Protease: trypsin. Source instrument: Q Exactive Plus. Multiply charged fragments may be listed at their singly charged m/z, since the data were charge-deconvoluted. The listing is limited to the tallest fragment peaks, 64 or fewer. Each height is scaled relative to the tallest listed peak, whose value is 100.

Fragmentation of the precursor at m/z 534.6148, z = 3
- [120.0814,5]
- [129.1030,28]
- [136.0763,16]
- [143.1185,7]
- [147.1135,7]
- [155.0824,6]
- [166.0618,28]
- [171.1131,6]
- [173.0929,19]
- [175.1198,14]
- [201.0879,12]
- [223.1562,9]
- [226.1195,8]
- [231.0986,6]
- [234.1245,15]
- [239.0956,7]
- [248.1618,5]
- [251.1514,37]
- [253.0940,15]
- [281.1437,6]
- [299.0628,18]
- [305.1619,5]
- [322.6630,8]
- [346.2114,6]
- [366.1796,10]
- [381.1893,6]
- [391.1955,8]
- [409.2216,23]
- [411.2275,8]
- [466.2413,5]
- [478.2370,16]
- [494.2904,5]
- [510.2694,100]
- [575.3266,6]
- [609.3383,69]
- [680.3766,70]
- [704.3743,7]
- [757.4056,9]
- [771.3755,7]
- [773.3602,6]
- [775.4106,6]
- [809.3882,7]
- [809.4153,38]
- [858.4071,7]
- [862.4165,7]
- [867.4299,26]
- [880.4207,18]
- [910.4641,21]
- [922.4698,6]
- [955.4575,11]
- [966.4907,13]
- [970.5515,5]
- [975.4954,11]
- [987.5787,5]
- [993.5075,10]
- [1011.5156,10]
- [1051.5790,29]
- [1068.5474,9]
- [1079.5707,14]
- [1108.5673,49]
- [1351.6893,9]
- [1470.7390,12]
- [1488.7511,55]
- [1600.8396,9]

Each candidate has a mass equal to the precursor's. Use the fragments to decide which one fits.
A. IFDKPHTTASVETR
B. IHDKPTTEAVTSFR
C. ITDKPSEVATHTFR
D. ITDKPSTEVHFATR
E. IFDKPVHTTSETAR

B

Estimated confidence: 0.99
Peak labels:
175.1198	y1 +R
409.2216	y3 +SF
510.2694	y4 +T
609.3383	y5 +V
680.3766	y6 +A
809.4153	y7 +E
910.4641	y8 +T
1011.5156	y9 +T
1108.5673	y10 +P
1351.6893	y12 +DK
1488.7511	y13 +H
251.1514	b2 +IH
366.1796	b3 +D
922.4698	b8
993.5075	b9 +A
305.1619	y2-NH3
1470.7390	y13-H2O
775.4106	b7-H2O
975.4954	b9-H2O
223.1562	a2
143.1185	internal AV-CO
171.1131	internal AV
173.0929	internal EA-CO
201.0879	internal EA
231.0986	internal TE
253.0940	internal HD
381.1893	internal HDK
120.0814	imm F